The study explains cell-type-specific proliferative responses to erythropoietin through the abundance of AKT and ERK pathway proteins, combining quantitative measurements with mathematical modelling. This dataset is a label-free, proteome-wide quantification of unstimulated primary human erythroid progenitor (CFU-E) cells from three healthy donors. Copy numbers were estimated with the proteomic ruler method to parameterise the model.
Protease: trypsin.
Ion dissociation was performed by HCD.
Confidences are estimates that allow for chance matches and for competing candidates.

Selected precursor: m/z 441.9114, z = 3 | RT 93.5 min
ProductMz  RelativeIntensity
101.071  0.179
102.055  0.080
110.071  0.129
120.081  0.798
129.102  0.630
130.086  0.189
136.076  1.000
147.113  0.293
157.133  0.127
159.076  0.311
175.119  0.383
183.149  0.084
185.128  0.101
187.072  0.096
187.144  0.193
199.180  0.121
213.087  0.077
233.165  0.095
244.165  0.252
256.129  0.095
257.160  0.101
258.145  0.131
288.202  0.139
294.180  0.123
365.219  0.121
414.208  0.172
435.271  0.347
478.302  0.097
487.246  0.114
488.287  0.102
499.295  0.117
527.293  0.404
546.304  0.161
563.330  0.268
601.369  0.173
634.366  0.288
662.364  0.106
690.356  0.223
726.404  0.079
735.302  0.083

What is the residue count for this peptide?
A total of 10 residues.

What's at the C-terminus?
That is arginine (R).

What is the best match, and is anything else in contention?
1. QRELYAQFLR [confident, 99%]

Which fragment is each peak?
Imm-Y 136.076
Imm-F 120.081
b4 527.293
y1 175.119
y3 435.271
y5 634.366
y4 563.330
b5 690.356
a1 101.071
b3 414.208
y4-NH3 546.304
y2 288.202
a4 499.295
precursor^2 662.364
Imm-E 102.055